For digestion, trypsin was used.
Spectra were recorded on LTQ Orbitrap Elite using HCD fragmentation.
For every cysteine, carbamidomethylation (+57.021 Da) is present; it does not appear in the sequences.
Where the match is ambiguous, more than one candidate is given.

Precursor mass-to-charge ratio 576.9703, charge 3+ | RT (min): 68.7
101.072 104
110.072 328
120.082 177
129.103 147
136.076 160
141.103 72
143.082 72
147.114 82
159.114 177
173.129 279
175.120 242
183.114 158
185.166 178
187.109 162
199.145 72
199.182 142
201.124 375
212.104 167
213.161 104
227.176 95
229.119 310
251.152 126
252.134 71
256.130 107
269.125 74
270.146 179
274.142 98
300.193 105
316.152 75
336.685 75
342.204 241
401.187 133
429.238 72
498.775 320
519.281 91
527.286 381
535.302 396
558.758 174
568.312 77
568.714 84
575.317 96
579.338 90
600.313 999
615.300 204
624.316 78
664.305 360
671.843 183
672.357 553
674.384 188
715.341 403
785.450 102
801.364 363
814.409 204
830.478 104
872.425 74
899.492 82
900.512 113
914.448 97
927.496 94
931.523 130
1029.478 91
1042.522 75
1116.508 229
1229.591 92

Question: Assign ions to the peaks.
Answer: [(175.120, "y1"), (664.305, "y6"), (801.364, "y7"), (401.187, "y7++"), (914.448, "y8"), (1029.478, "y9"), (1116.508, "y10"), (558.758, "y10++"), (1229.591, "y11"), (615.300, "y11++"), (671.843, "y12++"), (201.124, "b2"), (183.114, "b2-H2O"), (270.146, "b3-H2O"), (173.129, "a2"), (256.130, "internal-SSV-H2O"), (274.142, "internal-SSV"), (300.193, "internal-SVL"), (316.152, "internal-LSD"), (429.238, "internal-LLSD"), (110.072, "immonium H")]

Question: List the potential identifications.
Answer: LSSVLLSDIHSSNNSR 99%

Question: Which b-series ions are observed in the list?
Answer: b2.

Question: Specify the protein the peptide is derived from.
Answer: ATPase expression protein 2, mitochondrial (CAALFM_C306740WA, Q5ADL2), residues 78 to 93.

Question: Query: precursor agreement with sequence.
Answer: The mass error is +5.1 ppm, as the calculated m/z is 576.9674.

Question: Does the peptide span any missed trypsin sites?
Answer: Missed sites: 0.